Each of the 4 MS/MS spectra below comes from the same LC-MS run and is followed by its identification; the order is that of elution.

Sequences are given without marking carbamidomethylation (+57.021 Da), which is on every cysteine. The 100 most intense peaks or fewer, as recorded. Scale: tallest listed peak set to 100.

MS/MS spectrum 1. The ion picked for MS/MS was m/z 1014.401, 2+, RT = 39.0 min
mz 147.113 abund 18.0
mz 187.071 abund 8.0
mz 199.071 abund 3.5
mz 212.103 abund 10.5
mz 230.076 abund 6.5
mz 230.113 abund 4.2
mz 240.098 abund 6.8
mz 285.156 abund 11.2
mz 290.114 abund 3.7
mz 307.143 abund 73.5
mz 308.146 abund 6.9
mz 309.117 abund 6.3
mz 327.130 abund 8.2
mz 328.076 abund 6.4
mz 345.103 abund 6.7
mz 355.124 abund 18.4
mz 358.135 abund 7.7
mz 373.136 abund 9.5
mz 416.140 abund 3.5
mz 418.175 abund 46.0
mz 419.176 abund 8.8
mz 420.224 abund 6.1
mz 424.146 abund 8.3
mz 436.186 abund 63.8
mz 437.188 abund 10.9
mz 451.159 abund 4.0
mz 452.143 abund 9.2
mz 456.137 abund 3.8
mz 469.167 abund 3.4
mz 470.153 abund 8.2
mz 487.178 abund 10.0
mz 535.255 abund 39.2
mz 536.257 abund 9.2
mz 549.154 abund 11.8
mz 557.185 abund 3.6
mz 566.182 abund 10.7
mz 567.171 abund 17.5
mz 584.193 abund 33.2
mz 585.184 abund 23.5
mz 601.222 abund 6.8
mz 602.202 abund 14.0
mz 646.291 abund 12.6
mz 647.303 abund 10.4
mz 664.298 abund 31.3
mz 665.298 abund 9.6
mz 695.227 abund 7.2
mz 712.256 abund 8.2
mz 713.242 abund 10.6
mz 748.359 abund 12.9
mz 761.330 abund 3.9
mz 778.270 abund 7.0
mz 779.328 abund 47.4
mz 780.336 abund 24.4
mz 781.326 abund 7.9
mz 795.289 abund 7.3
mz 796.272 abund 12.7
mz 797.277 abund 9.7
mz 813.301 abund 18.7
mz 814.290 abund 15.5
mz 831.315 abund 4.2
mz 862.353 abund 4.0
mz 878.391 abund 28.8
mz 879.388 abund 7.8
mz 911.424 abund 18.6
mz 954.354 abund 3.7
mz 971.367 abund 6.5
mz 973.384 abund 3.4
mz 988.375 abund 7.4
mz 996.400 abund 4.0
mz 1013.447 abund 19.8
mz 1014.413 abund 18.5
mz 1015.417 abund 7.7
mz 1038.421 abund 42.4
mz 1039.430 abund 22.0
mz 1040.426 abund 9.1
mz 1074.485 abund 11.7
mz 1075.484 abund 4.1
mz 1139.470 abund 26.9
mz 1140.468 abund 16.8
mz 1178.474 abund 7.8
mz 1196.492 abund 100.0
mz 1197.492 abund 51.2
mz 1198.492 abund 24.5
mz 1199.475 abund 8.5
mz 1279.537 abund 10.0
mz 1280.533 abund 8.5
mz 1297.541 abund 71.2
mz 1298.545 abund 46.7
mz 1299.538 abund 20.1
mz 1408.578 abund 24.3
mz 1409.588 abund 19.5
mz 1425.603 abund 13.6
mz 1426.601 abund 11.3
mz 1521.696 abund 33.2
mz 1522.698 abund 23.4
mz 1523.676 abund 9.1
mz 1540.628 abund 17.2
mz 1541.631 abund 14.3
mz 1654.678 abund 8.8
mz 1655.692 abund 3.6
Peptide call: EGADNDQTGTCVDEVECK with an M+1 precursor
Conf.: 0.99
Peak identities: 147.11: y1 +K | 307.14: y2 +C | 436.19: y3 +E | 535.26: y4 +V | 664.30: y5 +E | 779.33: y6 +D | 878.39: y7 +V | 1038.42: y8 +C | 1139.47: y9 +T | 1196.49: y10 +G | 1297.54: y11 +T | 1425.60: y12 +Q | 1540.63: y13 +D | 1654.68: y14 +N | 187.07: b2 +EG | 373.14: b4 +AD | 487.18: b5 +N | 602.20: b6 +D | 831.32: b8 +QT | 290.11: y2-NH3 | 418.18: y3-H2O | 646.29: y5-H2O | 1178.47: y10-H2O | 1279.54: y11-H2O | 1408.58: y12-NH3 | 240.10: b3-H2O | 355.12: b4-H2O | 469.17: b5-H2O | 470.15: b5-NH3 | 584.19: b6-H2O | 585.18: b6-NH3 | 712.26: b7-H2O | 713.24: b7-NH3 | 813.30: b8-H2O | 814.29: b8-NH3 | 971.37: b10-H2O | 230.11: a3 | 230.08: internal DN | 345.10: internal DND | 358.14: internal NDQ | 416.14: internal ADND | 308.15: y2 isotope | 419.18: y3-H2O isotope | 437.19: y3 isotope | 536.26: y4 isotope | 665.30: y5 isotope | 780.34: y6 isotope | 879.39: y7 isotope | 1039.43: y8 isotope | 1040.43: y8 2nd isotope | 1140.47: y9 isotope | 1197.49: y10 isotope | 1198.49: y10 2nd isotope | 1280.53: y11-H2O isotope | 1298.55: y11 isotope | 1299.54: y11 2nd isotope | 1409.59: y12-NH3 isotope | 1426.60: y12 isotope | 1541.63: y13 isotope | 1655.69: y14 isotope

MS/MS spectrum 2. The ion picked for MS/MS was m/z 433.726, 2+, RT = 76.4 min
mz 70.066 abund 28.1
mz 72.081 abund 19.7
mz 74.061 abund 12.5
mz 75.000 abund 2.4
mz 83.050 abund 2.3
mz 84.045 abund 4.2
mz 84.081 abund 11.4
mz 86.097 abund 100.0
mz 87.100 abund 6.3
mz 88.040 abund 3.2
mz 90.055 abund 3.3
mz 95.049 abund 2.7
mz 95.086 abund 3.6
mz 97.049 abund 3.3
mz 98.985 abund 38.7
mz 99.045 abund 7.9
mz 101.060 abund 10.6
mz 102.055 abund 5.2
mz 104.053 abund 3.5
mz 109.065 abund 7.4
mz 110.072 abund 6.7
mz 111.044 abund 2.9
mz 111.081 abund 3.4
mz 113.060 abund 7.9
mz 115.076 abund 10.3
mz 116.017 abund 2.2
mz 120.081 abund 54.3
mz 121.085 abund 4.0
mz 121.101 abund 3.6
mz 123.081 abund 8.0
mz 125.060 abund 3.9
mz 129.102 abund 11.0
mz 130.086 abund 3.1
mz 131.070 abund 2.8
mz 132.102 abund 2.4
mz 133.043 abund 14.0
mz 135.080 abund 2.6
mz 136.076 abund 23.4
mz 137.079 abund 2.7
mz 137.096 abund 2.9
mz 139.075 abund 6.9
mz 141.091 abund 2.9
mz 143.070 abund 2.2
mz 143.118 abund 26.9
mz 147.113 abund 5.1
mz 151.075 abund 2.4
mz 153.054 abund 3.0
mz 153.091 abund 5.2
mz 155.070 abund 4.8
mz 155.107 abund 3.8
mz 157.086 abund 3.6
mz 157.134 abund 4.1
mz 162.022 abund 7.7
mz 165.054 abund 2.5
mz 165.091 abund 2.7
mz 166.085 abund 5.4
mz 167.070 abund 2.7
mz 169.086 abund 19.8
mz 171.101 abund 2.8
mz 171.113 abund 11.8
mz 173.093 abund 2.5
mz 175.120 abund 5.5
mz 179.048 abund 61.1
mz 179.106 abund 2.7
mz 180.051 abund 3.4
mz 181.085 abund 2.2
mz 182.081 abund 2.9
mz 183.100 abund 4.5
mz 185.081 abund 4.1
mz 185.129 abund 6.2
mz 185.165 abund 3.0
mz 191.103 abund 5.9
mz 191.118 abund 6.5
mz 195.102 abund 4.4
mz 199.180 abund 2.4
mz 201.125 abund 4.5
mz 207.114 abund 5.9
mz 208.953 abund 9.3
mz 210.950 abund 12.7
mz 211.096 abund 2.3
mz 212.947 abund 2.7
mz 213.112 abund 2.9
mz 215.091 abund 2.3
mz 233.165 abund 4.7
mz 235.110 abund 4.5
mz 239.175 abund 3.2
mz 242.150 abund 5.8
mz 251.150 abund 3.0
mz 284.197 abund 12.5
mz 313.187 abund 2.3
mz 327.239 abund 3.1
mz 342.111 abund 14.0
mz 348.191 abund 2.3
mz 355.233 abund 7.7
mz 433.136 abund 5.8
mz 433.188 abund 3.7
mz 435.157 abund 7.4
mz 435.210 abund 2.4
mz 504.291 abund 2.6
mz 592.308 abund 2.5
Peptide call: GLLAVAYC
Conf.: 0.98
Peak identities: 179.05: y1 +C | 342.11: y2 +Y | 171.11: b2 +GL | 284.20: b3 +L | 355.23: b4 +A | 143.12: a2 | 327.24: a4 | 242.15: internal AVA | 72.08: imm(V) | 86.10: imm(L/I) | 133.04: imm(C(cam)) | 136.08: imm(Y) | 87.10: imm(L/I) isotope | 137.08: imm(Y) isotope | 180.05: y1 isotope

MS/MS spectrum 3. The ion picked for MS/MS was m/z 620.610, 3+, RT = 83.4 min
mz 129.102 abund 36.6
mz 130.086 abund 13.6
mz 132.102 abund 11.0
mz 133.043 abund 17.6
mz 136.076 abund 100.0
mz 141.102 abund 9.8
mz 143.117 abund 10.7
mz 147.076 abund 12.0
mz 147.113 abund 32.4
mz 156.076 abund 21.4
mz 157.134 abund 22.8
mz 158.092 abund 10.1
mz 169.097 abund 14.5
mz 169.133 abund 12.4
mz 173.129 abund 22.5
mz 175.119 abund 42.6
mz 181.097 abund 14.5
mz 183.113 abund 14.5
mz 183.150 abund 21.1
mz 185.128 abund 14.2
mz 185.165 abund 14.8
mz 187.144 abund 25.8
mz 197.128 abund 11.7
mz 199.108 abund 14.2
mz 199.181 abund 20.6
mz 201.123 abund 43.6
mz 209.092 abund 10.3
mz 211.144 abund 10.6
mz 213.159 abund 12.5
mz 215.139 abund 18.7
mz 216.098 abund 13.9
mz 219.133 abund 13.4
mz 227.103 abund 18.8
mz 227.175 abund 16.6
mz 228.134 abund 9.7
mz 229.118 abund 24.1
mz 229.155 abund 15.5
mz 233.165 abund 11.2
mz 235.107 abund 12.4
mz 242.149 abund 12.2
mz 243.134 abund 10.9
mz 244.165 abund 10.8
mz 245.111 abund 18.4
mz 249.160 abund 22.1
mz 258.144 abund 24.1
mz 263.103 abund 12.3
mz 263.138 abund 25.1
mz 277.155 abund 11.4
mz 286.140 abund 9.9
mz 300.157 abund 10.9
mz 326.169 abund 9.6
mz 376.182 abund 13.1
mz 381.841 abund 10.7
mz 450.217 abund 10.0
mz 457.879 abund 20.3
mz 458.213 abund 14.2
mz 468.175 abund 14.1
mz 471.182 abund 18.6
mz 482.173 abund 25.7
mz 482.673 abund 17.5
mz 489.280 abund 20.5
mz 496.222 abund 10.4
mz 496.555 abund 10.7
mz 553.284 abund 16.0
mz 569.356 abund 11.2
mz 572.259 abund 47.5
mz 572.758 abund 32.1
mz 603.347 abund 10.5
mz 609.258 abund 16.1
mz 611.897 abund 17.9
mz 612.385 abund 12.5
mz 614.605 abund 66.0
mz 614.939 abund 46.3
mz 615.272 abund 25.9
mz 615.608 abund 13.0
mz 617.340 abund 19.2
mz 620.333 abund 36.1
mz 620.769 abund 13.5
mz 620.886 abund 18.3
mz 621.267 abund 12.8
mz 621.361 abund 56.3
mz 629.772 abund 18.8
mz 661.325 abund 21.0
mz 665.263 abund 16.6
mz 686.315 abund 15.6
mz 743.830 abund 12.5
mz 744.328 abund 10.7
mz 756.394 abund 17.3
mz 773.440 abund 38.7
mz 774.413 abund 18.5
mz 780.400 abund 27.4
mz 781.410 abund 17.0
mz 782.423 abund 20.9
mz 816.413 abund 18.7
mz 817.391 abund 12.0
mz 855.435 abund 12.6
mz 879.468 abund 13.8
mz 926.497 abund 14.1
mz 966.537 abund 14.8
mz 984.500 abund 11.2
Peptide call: EPFDLDPEVYQNTVR and a calcium ion in place of two protons (+37.947 Da), position not fixed by the fragments
Conf.: 0.90
Peak identities: 175.12: y1 +R | 489.28: y4 +NTV | 617.34: y5 +Q | 780.40: y6 +Y | 879.47: y7 +V | 572.26: y9++ +PE(ca) | 629.77: y10++ +D | 686.32: y11++ +L | 743.83: y12++ +D | 496.22: y12+++ | 227.10: b2 +EP | 158.09: y1-NH3 | 209.09: b2-H2O | 199.11: a2 | 614.61: p-H2O+++ | 326.17: internal LDP | 136.08: imm(Y) | 496.56: y12+++ isotope | 572.76: y9++ isotope | 614.94: p-H2O+++ isotope | 615.27: p-H2O+++ 2nd isotope | 615.61: p-H2O+++ 3rd isotope | 744.33: y12++ isotope | 781.41: y6 isotope

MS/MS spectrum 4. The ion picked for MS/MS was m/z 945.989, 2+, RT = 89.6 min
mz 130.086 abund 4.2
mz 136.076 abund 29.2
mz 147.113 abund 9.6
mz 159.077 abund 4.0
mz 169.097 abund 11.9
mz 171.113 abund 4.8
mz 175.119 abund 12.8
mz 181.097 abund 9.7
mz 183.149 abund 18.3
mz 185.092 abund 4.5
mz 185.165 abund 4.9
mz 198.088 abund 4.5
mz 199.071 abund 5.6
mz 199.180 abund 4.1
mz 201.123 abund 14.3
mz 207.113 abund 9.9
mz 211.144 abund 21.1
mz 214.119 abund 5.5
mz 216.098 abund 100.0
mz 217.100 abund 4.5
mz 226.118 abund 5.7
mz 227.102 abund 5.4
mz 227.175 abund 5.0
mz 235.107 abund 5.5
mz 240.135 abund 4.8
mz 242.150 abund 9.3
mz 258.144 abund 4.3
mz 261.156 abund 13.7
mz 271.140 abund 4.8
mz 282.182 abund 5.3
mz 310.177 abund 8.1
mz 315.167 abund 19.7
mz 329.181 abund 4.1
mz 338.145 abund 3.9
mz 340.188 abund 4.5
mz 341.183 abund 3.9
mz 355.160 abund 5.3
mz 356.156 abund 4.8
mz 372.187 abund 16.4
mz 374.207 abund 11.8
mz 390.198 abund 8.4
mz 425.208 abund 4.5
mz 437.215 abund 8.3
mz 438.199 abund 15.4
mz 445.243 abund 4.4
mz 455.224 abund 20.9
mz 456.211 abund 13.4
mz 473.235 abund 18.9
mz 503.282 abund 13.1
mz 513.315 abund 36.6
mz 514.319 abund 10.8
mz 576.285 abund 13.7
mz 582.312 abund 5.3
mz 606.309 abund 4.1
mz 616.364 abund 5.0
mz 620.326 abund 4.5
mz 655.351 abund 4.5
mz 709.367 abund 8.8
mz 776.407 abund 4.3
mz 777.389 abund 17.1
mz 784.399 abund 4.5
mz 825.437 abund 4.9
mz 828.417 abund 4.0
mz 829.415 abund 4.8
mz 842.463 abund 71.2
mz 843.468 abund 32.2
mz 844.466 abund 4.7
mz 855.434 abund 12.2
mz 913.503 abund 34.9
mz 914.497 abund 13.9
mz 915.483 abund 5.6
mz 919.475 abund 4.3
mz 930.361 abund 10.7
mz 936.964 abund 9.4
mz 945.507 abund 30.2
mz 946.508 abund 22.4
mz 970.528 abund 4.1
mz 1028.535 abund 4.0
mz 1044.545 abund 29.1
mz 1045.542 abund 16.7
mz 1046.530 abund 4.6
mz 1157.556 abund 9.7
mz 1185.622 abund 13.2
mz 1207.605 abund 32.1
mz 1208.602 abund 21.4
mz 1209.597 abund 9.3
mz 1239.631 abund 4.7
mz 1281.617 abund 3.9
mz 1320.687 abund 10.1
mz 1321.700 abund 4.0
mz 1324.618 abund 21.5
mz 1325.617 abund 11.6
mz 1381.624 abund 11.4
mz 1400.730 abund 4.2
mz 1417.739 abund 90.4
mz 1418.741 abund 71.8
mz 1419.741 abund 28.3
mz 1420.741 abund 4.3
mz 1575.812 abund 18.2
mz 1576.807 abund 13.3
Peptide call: TNVGTPLYMAPELLENK with an M+1 precursor
Conf.: 0.99
Peak identities: 147.11: y1 +K | 261.16: y2 +N | 390.20: y3 +E | 503.28: y4 +L | 616.36: y5 +L | 842.46: y7 +PE | 913.50: y8 +A | 1044.55: y9 +M | 1207.61: y10 +Y | 1320.69: y11 +L | 1417.74: y12 +P | 709.37: y12++ | 1575.81: y14 +GT | 216.10: b2 +TN | 315.17: b3 +V | 372.19: b4 +G | 473.24: b5 +T | 130.09: y1-NH3 | 825.44: y7-NH3 | 198.09: b2-H2O | 199.07: b2-NH3 | 355.16: b4-NH3 | 455.22: b5-H2O | 456.21: b5-NH3 | 829.42: b8-NH3 | 445.24: a5 | 159.08: internal GT | 169.10: internal AP | 183.15: internal PL-CO | 199.18: internal LL-CO | 211.14: internal PL | 214.12: internal NV | 227.10: internal PE | 227.18: internal LL | 240.14: internal VGT-H2O | 258.14: internal VGT | 271.14: internal NVG | 340.19: internal PEL | 374.21: internal PLY | 576.29: internal PLYMA | 582.31: internal PELLE | 136.08: imm(Y) | 217.10: b2 isotope | 843.47: y7 isotope | 844.47: y7 2nd isotope | 1045.54: y9 isotope | 1208.60: y10 isotope | 1209.60: y10 2nd isotope | 1321.70: y11 isotope | 1418.74: y12 isotope | 1419.74: y12 2nd isotope | 1420.74: y12 3rd isotope | 1576.81: y14 isotope

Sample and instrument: Source species: Giardia lamblia ATCC 50803. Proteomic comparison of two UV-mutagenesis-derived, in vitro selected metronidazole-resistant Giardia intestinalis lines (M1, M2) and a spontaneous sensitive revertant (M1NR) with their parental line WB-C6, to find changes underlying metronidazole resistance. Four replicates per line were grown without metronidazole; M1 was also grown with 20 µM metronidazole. Experimental condition: material: trophozoite cells; medium: TYI-S-33; strain: WB-C6; genotype: parental, metronidazole sensitive. Digested with trypsin. Note that the data were acquired on Q Exactive Plus with HCD fragmentation.